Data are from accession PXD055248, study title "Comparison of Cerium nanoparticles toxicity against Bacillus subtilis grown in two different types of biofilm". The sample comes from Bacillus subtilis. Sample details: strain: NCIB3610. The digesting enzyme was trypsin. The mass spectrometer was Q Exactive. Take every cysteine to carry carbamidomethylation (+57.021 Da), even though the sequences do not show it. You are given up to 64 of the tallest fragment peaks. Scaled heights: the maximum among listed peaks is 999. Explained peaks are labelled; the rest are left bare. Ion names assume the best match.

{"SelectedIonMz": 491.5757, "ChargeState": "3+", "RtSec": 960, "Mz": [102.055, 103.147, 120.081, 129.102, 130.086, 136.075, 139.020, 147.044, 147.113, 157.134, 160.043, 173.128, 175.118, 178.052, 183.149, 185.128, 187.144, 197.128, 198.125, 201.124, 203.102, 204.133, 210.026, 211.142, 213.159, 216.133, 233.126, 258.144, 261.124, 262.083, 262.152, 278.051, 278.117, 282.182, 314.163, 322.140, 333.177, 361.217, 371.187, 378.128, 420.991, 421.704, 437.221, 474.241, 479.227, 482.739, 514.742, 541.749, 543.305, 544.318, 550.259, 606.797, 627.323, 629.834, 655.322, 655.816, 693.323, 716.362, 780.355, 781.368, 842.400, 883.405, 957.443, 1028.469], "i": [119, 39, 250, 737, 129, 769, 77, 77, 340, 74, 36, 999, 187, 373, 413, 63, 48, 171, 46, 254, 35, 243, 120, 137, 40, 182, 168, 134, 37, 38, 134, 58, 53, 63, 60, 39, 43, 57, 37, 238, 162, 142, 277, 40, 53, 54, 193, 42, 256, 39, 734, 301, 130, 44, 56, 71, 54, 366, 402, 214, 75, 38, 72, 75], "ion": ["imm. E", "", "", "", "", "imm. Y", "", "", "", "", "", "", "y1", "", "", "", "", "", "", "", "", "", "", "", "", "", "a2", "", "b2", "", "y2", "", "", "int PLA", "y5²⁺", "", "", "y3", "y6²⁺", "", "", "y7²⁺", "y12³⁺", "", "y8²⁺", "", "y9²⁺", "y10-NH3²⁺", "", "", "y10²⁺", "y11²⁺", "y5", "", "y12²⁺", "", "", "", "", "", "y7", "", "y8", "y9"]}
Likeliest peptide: YPLAADTNHEVSR - firm, 99%
Chemical formula: C63H97N19O22
Monoisotopic mass: 1471.7056 Da
Mass error: -0.2 ppm
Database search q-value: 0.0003
Protein: Putative peroxiredoxin YkuU (ykuU, O34564)
Residues: 102-114
Order not fixed by the main ion series: H9-E10